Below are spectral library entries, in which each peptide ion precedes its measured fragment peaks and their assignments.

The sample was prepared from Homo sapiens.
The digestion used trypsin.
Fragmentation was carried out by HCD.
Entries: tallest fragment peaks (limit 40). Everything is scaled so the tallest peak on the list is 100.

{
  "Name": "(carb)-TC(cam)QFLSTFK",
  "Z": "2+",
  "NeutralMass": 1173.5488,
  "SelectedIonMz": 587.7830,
  "mass": [482.261, 742.414, 595.346, 686.383, 294.181, 289.097, 853.445, 133.043, 263.103, 395.229, 147.113, 870.473, 262.086, 274.187, 235.108, 129.102, 390.144, 178.065, 130.086, 287.081, 145.061, 436.164, 429.213, 799.471, 234.091, 175.119, 1030.503, 580.219, 288.065, 227.048, 852.461, 416.124, 276.135, 305.092, 431.228, 325.115, 272.070, 372.192, 153.066, 433.149],
  "I": [100, 81, 69, 63, 62, 54, 52, 50, 45, 44, 41, 39, 34, 34, 33, 27, 25, 25, 24, 23, 22, 22, 19, 18, 17, 17, 15, 15, 14, 14, 13, 13, 12, 12, 12, 12, 11, 11, 11, 11],
  "ann": ["y4", "y6", "y5", "", "y2", "int. C(cam)Q", "y7-NH3", "imm C(cam)", "", "y3", "y1", "y7", "", "", "", "y1-H2O", "", "", "y1-NH3", "b2-H2O", "b1", "int. C(cam)QF", "", "", "", "", "y8", "b4", "", "", "y7-H2O", "b3-NH3", "int. QF", "b2", "", "", "", "", "", "b3"]
}
Match confidence: confident

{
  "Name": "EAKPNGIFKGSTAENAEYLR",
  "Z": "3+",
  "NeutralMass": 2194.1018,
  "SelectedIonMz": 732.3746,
  "mass": [933.970, 1210.570, 765.393, 894.432, 965.464, 726.368, 269.125, 651.346, 1338.671, 1153.546, 1485.729, 175.119, 1066.521, 580.310, 873.520, 802.486, 669.838, 1019.482, 657.374, 451.265, 925.463, 874.509, 382.208, 665.682, 212.103, 354.213, 200.140, 276.171, 529.278, 885.435, 173.093, 693.368, 337.187, 1219.579, 924.963, 839.438, 916.456, 803.477, 217.137, 828.924],
  "I": [100, 70, 36, 34, 34, 30, 23, 20, 18, 18, 17, 17, 16, 16, 16, 16, 14, 13, 13, 13, 13, 12, 11, 11, 11, 11, 11, 11, 10, 10, 10, 9, 9, 9, 9, 9, 8, 8, 8, 8],
  "ann": ["y17++", "y11", "y6", "y7", "y8", "precursor-H2O+++", "int. PNG", "y5", "y12", "y10", "y13", "y1", "y9", "y4", "", "", "y12++", "", "int. PNGIFK", "y3", "y17-NH3++", "", "int. PNGI", "y18+++", "int. PN", "", "int. AK", "int. FK", "int. PNGIF", "y16++", "a2", "", "", "", "y17-H2O++", "b8-H2O", "", "", "", ""]
}
Match confidence: confident

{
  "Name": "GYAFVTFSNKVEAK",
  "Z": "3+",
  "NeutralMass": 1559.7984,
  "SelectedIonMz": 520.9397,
  "mass": [193.097, 136.076, 299.061, 301.059, 227.212, 221.092, 1023.548, 120.081, 219.113, 785.415, 417.035, 775.429, 191.118, 512.276, 671.366, 670.863, 561.811, 922.497, 218.150, 167.055, 219.149, 292.128, 635.347, 346.975, 416.038, 221.126, 686.343, 1122.619, 461.752, 329.189, 129.102, 1123.608, 361.027, 147.113, 149.045, 344.977, 688.399, 464.957, 281.051, 223.063],
  "I": [100, 55, 49, 44, 36, 35, 28, 23, 22, 21, 19, 19, 18, 17, 17, 17, 16, 15, 15, 15, 14, 13, 12, 9, 8, 8, 8, 8, 7, 7, 7, 6, 6, 6, 6, 6, 5, 5, 5, 5],
  "ann": ["a2", "imm Y", "", "", "", "b2", "y9", "imm F", "int. AF", "", "", "y7", "int. AF-CO", "y9++", "y6-NH3", "y12++", "y10++", "y8", "y2", "", "", "b3", "y11++", "", "", "", "", "y10", "y8++", "", "y1-H2O", "", "", "y1", "", "", "y6", "", "", ""]
}
Match confidence: confident